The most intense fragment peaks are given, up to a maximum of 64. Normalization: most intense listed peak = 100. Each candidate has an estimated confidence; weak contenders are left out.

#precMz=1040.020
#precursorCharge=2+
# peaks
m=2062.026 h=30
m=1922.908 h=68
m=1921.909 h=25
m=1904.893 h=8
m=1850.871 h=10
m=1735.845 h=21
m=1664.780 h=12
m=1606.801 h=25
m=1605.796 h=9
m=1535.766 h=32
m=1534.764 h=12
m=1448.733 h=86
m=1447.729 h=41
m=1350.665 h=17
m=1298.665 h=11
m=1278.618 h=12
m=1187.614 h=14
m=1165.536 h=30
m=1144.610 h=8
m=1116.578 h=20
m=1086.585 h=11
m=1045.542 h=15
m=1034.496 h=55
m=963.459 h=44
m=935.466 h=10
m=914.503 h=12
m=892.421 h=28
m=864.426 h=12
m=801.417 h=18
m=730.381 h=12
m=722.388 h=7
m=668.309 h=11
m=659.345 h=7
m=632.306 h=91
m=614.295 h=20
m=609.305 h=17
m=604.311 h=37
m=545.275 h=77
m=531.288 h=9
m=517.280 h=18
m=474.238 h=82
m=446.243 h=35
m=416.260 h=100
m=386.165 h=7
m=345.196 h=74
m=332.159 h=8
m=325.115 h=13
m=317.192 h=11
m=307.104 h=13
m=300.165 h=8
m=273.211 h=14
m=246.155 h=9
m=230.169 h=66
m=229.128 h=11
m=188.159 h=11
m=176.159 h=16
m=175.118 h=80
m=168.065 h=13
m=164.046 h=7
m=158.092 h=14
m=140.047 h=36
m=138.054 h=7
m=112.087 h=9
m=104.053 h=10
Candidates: {"[+229.1629]-DEASPYAAMLAAQDVAAR": "almost certain"}
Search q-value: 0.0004
Protein: 40S ribosomal protein S14 (NEMVEDRAFT_v1g165664, A7S2J5)
Protein positions: 69-86
Observed mass: 2078.025 Da
Fragment matches: 104.053 -> imm. M, 112.087 -> imm. R-NH3, 158.092 -> y1-NH3, 175.118 -> y1, 229.128 -> y2-NH3, 230.169 -> whole tag, 246.155 -> y2, 300.165 -> y3-NH3, 317.192 -> y3, 332.159 -> PYA internal, 345.196 -> b1, 386.165 -> AAQD internal, 416.260 -> y4, 446.243 -> a2, 474.238 -> b2, 517.280 -> a3, 531.288 -> y5, 545.275 -> b3, 604.311 -> a4, 614.295 -> b4-H2O, 632.306 -> b4, 659.345 -> y6, 730.381 -> y7, 801.417 -> y8, 864.426 -> a6, 892.421 -> b6, 914.503 -> y9, 935.466 -> a7, 963.459 -> b7, 1034.496 -> b8, 1045.542 -> y10, 1116.578 -> y11, 1165.536 -> b9, 1187.614 -> y12, 1278.618 -> b10, 1447.729 -> y14, 1534.764 -> y15, 1605.796 -> y16

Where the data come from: Origin (species): Nematostella vectensis. Experimental condition: material: decellularized mesoglea (extracellular matrix). The peptides result from digestion with trypsin. The spectra were recorded on Q Exactive.